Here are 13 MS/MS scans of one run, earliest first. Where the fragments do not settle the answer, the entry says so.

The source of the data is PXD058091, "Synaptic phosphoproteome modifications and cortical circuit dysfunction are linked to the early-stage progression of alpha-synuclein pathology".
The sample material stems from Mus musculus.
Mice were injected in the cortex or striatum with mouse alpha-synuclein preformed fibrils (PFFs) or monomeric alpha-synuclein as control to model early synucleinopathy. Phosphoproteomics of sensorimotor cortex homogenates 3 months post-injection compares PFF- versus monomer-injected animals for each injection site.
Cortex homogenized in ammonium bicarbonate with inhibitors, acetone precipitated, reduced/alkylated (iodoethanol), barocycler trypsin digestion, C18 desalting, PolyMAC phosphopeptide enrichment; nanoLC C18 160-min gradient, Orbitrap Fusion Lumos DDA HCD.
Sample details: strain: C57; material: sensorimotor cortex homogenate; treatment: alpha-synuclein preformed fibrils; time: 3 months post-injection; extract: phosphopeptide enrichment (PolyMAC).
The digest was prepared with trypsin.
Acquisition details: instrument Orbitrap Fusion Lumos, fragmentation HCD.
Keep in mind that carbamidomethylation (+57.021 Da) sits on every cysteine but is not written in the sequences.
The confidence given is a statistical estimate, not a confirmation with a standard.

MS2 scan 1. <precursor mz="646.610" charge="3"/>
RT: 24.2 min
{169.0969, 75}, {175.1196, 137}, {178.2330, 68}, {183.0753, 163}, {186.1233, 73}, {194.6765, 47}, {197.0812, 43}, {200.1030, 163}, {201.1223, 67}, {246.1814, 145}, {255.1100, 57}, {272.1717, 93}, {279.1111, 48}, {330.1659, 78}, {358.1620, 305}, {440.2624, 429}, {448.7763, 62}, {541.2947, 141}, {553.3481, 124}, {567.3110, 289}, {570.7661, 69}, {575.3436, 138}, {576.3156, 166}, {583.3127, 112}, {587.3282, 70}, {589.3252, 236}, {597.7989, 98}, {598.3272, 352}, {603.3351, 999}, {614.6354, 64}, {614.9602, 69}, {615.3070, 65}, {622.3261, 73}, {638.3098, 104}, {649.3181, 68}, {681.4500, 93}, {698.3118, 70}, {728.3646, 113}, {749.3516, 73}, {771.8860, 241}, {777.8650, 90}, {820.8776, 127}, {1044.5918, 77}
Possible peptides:
1. AQSGTDS(ph)S(ph)PEHKIPAPR: 0.25
2. AQSGT(ph)DSS(ph)PEHKIPAPR: 0.20
3. AQS(ph)GTDSS(ph)PEHKIPAPR: 0.20
4. AQS(ph)GT(ph)DSSPEHKIPAPR: 0.10
Positional isomers that this scan does not fully resolve.
Ions assigned, assuming the first: 440.26 y4, 200.10 b2, 183.08 b2-17, 175.12 y1, 820.88 y15-98^2, 553.35 y5, 681.45 y6, 272.17 y2, 1044.59 y9

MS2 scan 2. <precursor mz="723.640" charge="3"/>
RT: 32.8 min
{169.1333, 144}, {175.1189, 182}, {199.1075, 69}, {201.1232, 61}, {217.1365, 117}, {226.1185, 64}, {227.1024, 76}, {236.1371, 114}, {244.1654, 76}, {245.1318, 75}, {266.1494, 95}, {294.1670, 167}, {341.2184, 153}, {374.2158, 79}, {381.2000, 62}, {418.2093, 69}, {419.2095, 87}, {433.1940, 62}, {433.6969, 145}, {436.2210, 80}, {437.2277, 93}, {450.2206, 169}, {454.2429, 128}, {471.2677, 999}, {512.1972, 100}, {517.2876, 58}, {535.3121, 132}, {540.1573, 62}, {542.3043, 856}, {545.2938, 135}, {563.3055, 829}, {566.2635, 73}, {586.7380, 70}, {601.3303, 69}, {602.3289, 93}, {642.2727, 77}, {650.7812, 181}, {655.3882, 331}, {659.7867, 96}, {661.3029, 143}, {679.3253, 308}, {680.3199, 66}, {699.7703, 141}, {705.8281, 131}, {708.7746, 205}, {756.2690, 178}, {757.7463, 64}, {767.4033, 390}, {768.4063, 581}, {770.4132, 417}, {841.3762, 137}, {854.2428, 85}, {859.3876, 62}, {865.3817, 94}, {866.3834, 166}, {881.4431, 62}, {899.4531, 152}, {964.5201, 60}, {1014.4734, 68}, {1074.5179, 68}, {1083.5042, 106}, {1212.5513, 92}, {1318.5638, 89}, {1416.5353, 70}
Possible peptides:
1. RHSS(ph)LPTES(ph)DEDIAPAQR: 0.80
2. RHS(ph)SLPTES(ph)DEDIAPAQR: 0.10
3. RHSS(ph)LPT(ph)ESDEDIAPAQR: 0.05
Positional isomers that this scan does not fully resolve.
Ions assigned, assuming the first: 471.27 y4, 542.30 y5, 563.31 b5-98, 770.41 y7, 655.39 y6, 708.77 b12-98^2, 175.12 y1, 450.22 b4-98, 294.17 b2, 899.45 y8, 841.38 b7-18, 705.83 y13-98^2, 454.24 y4-17, 236.14 y4^2, 1083.50 y10-98, 1212.55 y11-98, 374.22 y3, 586.74 b10-98^2, 1416.54 b12-98, 199.11 internal-PT, 1014.47 y9, 859.39 b7, 881.44 y8-18, 381.20 b3

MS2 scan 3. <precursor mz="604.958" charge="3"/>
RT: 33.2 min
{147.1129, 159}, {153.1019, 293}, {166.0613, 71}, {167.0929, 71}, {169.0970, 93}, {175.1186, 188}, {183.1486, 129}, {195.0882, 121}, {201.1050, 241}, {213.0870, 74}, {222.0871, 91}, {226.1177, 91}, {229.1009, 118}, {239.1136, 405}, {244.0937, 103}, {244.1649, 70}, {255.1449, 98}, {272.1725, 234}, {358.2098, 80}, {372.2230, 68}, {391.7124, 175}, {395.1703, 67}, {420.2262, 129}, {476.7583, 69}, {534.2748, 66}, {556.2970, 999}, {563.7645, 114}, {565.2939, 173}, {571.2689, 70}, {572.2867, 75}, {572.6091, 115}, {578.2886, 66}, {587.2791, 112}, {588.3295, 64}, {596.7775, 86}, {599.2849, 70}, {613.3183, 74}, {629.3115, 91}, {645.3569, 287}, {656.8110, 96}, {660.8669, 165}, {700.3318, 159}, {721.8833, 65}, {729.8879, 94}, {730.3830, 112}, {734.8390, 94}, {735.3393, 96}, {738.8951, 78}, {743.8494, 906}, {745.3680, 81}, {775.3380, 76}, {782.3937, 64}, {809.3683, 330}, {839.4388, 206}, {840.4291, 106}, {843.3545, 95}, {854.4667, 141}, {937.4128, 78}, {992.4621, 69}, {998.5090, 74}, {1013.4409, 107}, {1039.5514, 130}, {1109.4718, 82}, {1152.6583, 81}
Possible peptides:
1. THSS(ph)PALSLGHGPVTGSK: 0.75
2. THS(ph)SPALSLGHGPVTGSK: 0.20
Positional isomers that this scan does not fully resolve.
Ions assigned, assuming the first: 239.11 b2, 645.36 y7, 839.44 y9, 391.71 y8^2, 660.87 y14^2, 147.11 y1, 1039.55 y11, 420.23 y9^2, 1013.44 b10-18, 738.90 y16-98^2, 599.28 precursor-17^3, 476.76 y10^2, 395.17 b4-98, 588.33 y6

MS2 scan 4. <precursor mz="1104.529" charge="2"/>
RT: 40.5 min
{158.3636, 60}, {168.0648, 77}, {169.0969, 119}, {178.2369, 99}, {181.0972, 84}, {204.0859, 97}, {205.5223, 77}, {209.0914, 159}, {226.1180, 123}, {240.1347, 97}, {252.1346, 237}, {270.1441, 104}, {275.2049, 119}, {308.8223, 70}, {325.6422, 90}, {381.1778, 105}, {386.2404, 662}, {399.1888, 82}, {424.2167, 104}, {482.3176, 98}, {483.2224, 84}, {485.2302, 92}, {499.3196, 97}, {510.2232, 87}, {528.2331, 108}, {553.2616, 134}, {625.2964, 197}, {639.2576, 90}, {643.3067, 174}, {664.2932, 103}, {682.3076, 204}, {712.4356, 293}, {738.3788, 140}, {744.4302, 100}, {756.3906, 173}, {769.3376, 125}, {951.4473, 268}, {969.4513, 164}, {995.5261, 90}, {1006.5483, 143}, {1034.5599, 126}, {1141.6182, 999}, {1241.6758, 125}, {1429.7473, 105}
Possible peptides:
1. ATPATEES(ph)TVPATQSSALPAAK: 0.40
2. ATPAT(ph)EESTVPATQSSALPAAK: 0.25
3. ATPATEEST(ph)VPATQSSALPAAK: 0.15
4. AT(ph)PATEESTVPATQSSALPAAK: 0.05
Positional isomers that this scan does not fully resolve.
Ions assigned, assuming the first: 1141.62 y12, 386.24 y4, 252.13 b3-18, 682.31 b7-18, 969.45 b10-98, 553.26 b6-18, 769.34 b8-98, 169.10 internal-PA, 424.22 b5-18, 270.14 b3, 744.43 y8, 499.32 y5, 240.13 internal-PAA, 399.19 internal-PATE

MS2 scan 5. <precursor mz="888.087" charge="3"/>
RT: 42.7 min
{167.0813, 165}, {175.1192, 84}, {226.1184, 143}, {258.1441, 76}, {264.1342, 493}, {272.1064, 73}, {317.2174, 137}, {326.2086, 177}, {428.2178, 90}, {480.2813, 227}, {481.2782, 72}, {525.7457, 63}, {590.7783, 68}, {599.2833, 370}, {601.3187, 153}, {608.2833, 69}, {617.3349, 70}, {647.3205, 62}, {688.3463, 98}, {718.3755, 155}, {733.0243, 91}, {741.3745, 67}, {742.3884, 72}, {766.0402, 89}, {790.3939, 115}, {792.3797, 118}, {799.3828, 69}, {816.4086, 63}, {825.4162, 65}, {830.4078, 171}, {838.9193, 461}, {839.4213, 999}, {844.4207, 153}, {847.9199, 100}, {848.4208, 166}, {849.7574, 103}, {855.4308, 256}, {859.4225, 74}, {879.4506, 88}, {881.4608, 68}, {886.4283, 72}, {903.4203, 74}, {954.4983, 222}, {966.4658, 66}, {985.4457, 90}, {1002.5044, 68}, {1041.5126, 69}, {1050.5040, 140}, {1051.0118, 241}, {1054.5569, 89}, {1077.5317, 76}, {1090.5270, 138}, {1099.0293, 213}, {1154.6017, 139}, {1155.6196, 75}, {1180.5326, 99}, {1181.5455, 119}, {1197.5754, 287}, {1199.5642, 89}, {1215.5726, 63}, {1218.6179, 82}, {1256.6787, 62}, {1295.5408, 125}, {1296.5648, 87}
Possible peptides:
1. KSSSSVHLM(ox)EPQT(ph)TVVHNATDGIK: 0.40
2. KS(ph)SSSVHLM(ox)EPQTTVVHNATDGIK: 0.15
3. KSSSS(ph)VHLM(ox)EPQTTVVHNATDGIK: 0.10
4. KSSS(ph)SVHLM(ox)EPQTTVVHNATDGIK: 0.10
Positional isomers that this scan does not fully resolve.
Ions assigned, assuming the first: 855.43 y8, 954.50 y9, 718.38 y7, 1154.60 y11, 317.22 y3, 1181.55 b11-18, 1180.53 y21^2, 428.22 y8^2, 1199.56 b11, 258.14 y5-18^2

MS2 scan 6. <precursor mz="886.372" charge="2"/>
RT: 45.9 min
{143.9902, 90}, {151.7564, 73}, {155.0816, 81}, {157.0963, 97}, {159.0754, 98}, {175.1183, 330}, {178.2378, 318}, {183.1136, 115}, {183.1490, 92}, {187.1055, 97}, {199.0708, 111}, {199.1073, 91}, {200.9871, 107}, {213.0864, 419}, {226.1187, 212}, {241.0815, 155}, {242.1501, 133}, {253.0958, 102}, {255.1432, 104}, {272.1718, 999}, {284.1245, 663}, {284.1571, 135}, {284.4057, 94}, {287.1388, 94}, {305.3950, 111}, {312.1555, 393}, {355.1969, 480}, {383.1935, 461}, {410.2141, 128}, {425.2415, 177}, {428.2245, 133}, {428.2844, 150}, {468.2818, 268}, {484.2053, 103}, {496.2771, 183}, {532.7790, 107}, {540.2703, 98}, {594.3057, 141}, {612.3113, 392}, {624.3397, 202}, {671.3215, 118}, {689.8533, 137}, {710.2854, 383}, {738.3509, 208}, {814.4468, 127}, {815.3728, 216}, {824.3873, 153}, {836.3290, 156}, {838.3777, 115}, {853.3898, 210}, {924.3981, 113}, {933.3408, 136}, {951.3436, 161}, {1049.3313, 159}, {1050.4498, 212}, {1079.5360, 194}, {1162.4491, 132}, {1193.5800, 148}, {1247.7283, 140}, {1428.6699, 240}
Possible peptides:
1. APDVLQVDGS(ph)PSSS(ph)PR: 0.90
2. APDVLQVDGS(ph)PSS(ph)SPR: 0.05
Positional isomers that this scan does not fully resolve.
Residues whose order the peaks leave open: A1-D3, D8-S10, P11-S14
Ions assigned, assuming the first: 272.17 y2, 284.12 b3, 355.20 a4, 383.19 b4, 312.16 internal-PDV, 612.31 y6-98, 710.29 y6, 175.12 y1, 468.28 a5, 624.34 b6, 496.28 b5, 425.24 internal-PDVL, 951.34 y9-98, 1049.33 y9, 836.33 y8-98, 428.22 y4-98, 255.14 y2-17

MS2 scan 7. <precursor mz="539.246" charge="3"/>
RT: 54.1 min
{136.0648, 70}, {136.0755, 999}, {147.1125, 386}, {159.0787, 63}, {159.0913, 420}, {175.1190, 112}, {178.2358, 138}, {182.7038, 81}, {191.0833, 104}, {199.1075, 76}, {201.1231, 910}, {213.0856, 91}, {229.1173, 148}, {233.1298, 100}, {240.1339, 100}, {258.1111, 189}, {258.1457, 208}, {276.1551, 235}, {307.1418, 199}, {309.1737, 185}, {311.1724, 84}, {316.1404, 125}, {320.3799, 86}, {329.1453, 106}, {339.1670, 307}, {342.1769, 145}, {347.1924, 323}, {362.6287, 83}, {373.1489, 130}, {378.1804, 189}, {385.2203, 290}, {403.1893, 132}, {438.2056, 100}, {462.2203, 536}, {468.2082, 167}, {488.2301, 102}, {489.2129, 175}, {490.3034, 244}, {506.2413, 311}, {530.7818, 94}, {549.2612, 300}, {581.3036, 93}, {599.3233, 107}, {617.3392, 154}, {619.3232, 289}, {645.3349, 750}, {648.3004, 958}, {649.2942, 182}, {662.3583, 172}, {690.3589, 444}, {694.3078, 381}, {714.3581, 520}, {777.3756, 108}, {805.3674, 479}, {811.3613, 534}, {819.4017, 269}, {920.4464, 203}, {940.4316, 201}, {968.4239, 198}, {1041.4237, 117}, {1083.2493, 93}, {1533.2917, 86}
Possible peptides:
1. DIRPYCYWDAEK: 0.99
Residues whose order the peaks leave open: D1-I2, P4-Y5
Ions assigned: 136.08 Imm-Y, 648.30 y5, 201.12 a2, 645.33 b5, 462.22 y4, 811.36 y6, 805.37 b6, 159.09 Imm-W, 147.11 y1, 694.31 y10^2, 347.19 y3, 385.22 b3, 276.16 y2, 258.15 y2-18, 940.43 a7, 968.42 b7, 617.34 a5, 229.12 b2, 403.19 b6^2, 373.15 internal-WDA, 316.14 y5-17^2, 777.38 a6, 233.13 b4-17^2
Likely also present: VNQIGSVTEAIQACK, 3+, precursor 539.95. Ions: 307.14 y2, 342.18 b3, 378.18 y3, 506.24 y4, 619.32 y5, 690.36 y6, 819.40 y7, 920.45 y8

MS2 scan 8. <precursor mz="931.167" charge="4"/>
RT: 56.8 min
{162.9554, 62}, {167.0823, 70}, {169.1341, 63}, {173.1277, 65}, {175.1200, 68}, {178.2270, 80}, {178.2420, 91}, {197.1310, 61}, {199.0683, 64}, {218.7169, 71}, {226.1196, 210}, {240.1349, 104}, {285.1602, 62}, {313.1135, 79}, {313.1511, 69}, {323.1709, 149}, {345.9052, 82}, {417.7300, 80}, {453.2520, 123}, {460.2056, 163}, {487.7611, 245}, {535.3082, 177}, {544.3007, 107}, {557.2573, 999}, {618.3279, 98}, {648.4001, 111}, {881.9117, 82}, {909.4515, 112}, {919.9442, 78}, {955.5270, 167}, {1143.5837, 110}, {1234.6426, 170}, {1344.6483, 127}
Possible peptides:
1. RQLHIEGAS(ph)LELSDDDTESKTSDVNDTQPPQSE: 0.25
2. RQLHIEGASLELS(ph)DDDTESKTSDVNDTQPPQSE: 0.15
3. RQLHIEGASLELSDDDTESKTS(ph)DVNDTQPPQSE: 0.15
4. RQLHIEGASLELSDDDTES(ph)KTSDVNDTQPPQSE: 0.15
Positional isomers that this scan does not fully resolve.
Ions assigned, assuming the first: 557.26 y5, 487.76 b9-98^2, 226.12 internal-QP, 535.31 b4, 460.21 y4, 323.17 internal-QPP, 453.25 b8^2, 648.40 b5, 544.30 b10-98^2, 417.73 b7^2, 313.15 internal-PQS

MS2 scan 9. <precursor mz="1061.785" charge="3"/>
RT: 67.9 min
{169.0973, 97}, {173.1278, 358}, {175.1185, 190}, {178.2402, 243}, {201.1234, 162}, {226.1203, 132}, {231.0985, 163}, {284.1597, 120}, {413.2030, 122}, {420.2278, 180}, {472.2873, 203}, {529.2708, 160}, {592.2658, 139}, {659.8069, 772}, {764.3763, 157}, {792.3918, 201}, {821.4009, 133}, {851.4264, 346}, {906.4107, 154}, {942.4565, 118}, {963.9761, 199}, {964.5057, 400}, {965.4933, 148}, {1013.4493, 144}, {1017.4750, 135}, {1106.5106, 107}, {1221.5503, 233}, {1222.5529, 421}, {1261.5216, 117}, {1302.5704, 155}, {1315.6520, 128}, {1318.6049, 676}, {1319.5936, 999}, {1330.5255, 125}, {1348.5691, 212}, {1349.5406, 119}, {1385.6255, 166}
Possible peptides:
1. SLTEMSSDFGHSS(ph)PPPQPPSMNSLSSENR: 0.40
2. SLTEMS(ph)SDFGHSSPPPQPPSMNSLSSENR: 0.15
3. SLTEMSS(ph)DFGHSSPPPQPPSMNSLSSENR: 0.15
4. SLTEMSSDFGHS(ph)SPPPQPPSMNSLSSENR: 0.10
Positional isomers that this scan does not fully resolve.
Ions assigned, assuming the first: 659.81 y12^2, 1318.60 y12, 173.13 a2, 1221.55 y11, 792.39 y7, 175.12 y1, 231.10 internal-TE, 201.12 b2, 592.27 y5, 226.12 internal-PQ, 413.20 b4-18, 284.16 b3-18, 1261.52 b12-18

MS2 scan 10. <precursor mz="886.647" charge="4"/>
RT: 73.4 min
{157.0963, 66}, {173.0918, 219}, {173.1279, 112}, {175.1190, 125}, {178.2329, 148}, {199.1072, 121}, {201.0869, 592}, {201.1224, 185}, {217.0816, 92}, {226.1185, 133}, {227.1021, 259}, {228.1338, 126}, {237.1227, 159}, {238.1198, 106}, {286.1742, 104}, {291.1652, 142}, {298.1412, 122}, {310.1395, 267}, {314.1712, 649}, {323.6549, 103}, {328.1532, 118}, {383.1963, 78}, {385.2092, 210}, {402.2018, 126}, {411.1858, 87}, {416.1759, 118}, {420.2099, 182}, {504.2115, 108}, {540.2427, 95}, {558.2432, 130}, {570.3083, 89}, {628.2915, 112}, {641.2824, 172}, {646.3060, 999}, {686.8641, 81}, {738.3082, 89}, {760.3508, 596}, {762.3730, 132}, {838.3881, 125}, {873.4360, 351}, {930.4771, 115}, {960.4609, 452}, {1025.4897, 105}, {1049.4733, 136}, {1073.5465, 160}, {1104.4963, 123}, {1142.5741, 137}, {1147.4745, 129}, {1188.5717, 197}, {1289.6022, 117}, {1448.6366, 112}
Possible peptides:
1. AELAPETTET(ph)PVET(ph)PETVQATDLSLNPEEGSK: 0.40
2. AELAPET(ph)TETPVET(ph)PETVQATDLSLNPEEGSK: 0.10
3. AELAPETTET(ph)PVETPET(ph)VQATDLSLNPEEGSK: 0.10
4. AELAPETT(ph)ETPVET(ph)PETVQATDLSLNPEEGSK: 0.10
Positional isomers that this scan does not fully resolve.
Ions assigned, assuming the first: 646.31 y6, 314.17 b3, 760.35 y7, 201.09 b2, 960.46 y9, 873.44 y8, 310.14 internal-PET-18, 227.10 internal-PE, 173.09 a2, 385.21 b4, 1188.57 y11, 201.12 internal-TV, 420.21 y4, 1073.55 y10, 291.17 y3, 558.24 internal-PETTE, 228.13 internal-VQ, 402.20 y4-18, 1104.50 y20-17^2, 298.14 internal-APE, 199.11 internal-PE-28, 328.15 internal-PET, 416.18 internal-QATD, 1289.60 y12, 628.29 y6-18, 173.13 internal-TV-28, 1448.64 b13, 1025.49 b10-98, 286.17 a3, 323.65 y6^2, 217.08 internal-TD

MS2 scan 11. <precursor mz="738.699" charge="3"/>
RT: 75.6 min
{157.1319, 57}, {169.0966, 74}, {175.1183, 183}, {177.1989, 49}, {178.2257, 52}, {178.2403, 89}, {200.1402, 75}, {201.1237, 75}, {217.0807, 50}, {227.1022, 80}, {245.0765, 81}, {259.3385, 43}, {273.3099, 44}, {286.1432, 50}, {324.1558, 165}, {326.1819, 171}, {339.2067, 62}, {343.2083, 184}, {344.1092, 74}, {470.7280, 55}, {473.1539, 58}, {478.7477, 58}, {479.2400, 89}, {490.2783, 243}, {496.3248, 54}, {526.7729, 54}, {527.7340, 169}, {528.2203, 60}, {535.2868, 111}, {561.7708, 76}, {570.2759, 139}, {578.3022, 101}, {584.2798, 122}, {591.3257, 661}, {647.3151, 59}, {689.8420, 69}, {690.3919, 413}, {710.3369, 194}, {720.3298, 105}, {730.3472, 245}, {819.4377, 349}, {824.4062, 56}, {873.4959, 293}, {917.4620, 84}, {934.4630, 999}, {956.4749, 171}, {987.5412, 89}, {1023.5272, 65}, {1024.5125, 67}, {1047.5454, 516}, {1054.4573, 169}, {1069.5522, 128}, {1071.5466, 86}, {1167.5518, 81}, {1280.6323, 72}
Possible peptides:
1. KKGS(ph)ISDGSNILDEVTFPAR: 0.55
2. KKGSIS(ph)DGSNILDEVTFPAR: 0.35
3. KKGSISDGS(ph)NILDEVTFPAR: 0.10
Positional isomers that this scan does not fully resolve.
Ions assigned, assuming the first: 934.46 y8, 591.33 y5, 1047.55 y9, 690.39 y6, 819.44 y7, 490.28 y4, 343.21 y3, 175.12 y1, 956.47 b10-98, 326.18 y3-17, 527.73 b10^2, 1054.46 b10, 1069.55 b11-98, 584.28 b11^2, 535.29 b11-98^2, 1167.55 b11, 245.08 internal-DE, 201.12 internal-IS, 169.10 internal-PA, 1280.63 b12, 478.75 b10-98^2, 496.32 b5-98, 217.08 internal-DE-28

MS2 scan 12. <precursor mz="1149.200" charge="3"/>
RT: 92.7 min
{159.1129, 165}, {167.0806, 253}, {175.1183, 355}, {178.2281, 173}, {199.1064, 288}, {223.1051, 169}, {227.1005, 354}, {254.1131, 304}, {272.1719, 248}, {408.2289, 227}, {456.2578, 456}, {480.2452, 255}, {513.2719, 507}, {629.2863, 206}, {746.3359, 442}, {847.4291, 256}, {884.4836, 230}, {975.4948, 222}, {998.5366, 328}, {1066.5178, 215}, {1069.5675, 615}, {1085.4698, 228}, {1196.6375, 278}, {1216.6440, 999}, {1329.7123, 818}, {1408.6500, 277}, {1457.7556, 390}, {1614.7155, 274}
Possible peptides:
1. (ac)-MDLKESPSEGSLQPS(ph)S(ph)IQIFANTSTLHGIR: 0.15
2. (ac)-MDLKESPS(ph)EGSLQPSS(ph)IQIFANTSTLHGIR: 0.10
3. (ac)-MDLKESPS(ph)EGSLQPS(ph)SIQIFANTSTLHGIR: 0.10
4. (ac)-MDLKESPSEGS(ph)LQPSS(ph)IQIFANTSTLHGIR: 0.10
Positional isomers that this scan does not fully resolve.
Ions assigned, assuming the first: 1216.64 y11, 1329.71 y12, 1069.57 y10, 746.34 b6, 175.12 y1, 998.54 y9, 884.48 y8

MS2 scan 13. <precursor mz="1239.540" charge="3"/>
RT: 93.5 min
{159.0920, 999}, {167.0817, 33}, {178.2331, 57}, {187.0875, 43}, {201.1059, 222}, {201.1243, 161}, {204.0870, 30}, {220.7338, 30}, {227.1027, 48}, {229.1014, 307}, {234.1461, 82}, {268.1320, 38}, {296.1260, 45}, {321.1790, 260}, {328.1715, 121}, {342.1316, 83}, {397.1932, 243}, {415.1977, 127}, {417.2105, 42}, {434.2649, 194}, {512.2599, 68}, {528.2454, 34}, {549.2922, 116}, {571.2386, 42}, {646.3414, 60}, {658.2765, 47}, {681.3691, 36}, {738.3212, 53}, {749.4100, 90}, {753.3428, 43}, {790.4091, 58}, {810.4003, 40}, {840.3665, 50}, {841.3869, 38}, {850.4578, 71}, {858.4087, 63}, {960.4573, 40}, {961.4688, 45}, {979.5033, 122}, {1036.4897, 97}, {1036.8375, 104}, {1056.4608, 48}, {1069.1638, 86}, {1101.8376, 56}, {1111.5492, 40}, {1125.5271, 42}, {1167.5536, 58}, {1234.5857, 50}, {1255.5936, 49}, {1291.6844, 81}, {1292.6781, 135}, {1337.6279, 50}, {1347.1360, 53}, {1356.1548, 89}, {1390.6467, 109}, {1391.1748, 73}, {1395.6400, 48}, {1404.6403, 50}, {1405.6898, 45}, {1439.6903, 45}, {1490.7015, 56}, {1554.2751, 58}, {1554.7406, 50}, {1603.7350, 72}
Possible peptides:
1. DLWPMVS(ph)PEDTQSLSFSEES(ph)PSKETSLDISSK: 0.35
2. DLWPMVS(ph)PEDTQSLSFS(ph)EESPSKETSLDISSK: 0.10
3. DLWPMVS(ph)PEDTQSLS(ph)FSEESPSKETSLDISSK: 0.10
4. DLWPMVS(ph)PEDTQS(ph)LSFSEESPSKETSLDISSK: 0.05
Positional isomers that this scan does not fully resolve.
Ions assigned, assuming the first: 159.09 Imm-W, 229.10 internal-PM, 321.18 y3, 397.19 b3-18, 201.11 internal-PM-28, 434.26 y4, 201.12 a2, 415.20 b3, 979.50 y9, 328.17 internal-PMV, 549.29 y5, 749.41 y7, 342.13 internal-PED, 234.15 y2, 1291.68 y12, 850.46 y8, 512.26 b4, 646.34 y12^2, 1404.64 y25^2, 227.10 internal-PE, 658.28 internal-PEDTQS, 571.24 internal-PEDTQ